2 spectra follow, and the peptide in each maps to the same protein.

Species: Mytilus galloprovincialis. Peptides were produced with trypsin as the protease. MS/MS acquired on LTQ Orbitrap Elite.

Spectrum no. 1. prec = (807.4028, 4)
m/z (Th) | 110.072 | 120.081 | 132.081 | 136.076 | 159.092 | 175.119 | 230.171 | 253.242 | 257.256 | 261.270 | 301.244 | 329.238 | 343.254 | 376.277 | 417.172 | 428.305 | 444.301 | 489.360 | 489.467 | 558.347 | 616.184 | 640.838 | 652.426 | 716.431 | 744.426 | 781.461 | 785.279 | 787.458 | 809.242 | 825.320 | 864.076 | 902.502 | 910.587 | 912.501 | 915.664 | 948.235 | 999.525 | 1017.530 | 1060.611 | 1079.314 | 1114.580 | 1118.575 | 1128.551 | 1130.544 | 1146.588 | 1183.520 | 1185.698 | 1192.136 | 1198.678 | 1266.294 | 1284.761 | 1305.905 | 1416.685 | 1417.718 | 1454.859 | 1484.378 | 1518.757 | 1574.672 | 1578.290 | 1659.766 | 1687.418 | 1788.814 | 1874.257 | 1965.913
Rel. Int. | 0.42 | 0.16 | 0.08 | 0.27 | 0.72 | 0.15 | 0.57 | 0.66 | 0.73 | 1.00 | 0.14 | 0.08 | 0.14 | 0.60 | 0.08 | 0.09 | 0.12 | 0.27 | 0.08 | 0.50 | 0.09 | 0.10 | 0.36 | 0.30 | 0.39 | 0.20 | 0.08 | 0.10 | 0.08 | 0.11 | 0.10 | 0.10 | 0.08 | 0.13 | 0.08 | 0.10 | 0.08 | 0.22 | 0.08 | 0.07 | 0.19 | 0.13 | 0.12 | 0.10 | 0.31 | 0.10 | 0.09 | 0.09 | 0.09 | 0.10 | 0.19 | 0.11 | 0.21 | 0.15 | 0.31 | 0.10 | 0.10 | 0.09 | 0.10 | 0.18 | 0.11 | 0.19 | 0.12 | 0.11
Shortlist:
#1 [+229.1629]-ITNWWSEHQGMLREDAMMEYLK[+229.1629], probability 99%
Marked peaks: 110.072 -> H immonium | 136.076 -> Y immonium | 159.092 -> W immonium | 230.171 -> tag ion | 343.254 -> b1 | 376.277 -> y1 | 444.301 -> b2 | 489.360 -> y2 | 558.347 -> b3 | 652.426 -> y3 | 716.431 -> a4 | 744.426 -> b4 | 781.461 -> y4 | 912.501 -> y5 | 999.525 -> b6-H2O | 1017.530 -> b6 | 1114.580 -> y7 | 1128.551 -> b7-H2O | 1146.588 -> b7

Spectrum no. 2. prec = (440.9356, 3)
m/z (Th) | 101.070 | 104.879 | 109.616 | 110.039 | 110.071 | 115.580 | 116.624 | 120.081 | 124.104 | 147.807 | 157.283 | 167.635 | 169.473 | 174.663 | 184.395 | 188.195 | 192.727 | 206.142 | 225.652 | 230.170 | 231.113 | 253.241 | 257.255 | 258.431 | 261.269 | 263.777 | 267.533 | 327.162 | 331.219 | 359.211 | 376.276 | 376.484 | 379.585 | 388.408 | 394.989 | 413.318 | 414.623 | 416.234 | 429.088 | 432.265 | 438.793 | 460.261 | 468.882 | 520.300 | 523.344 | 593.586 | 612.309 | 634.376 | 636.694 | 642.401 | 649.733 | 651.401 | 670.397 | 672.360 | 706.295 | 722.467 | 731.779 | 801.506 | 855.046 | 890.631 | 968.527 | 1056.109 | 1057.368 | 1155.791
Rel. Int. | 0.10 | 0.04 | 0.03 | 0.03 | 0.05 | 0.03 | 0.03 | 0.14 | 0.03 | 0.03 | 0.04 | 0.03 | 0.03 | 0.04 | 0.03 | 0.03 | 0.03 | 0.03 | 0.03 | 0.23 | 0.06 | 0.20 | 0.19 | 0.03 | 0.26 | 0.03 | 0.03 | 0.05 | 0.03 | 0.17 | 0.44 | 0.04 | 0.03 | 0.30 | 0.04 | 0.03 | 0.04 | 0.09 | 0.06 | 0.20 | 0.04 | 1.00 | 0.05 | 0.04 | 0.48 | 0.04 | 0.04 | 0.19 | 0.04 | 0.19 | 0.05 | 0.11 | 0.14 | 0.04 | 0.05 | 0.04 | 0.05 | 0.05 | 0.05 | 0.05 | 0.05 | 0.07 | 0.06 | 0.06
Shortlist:
#1 [+229.1629]-ETPLQFK[+229.1629], probability 95%
Marked peaks: 101.070 -> Q immonium | 120.081 -> F immonium | 230.170 -> tag ion | 331.219 -> a1 | 359.211 -> b1 | 376.276 -> y1 | 432.265 -> a2 | 460.261 -> b2 | 523.344 -> y2 | 634.376 -> y3-NH3 | 642.401 -> a4 | 651.401 -> y3 | 670.397 -> b4

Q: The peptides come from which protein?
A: Radixin (MGAL_10B004859, A0A8B6D723).

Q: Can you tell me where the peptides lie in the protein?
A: ETPLQFK (86-92), ITNWWSEHQGMLREDAMMEYLK (185-206).

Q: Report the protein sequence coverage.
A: Coverage 5% (29/618 residues).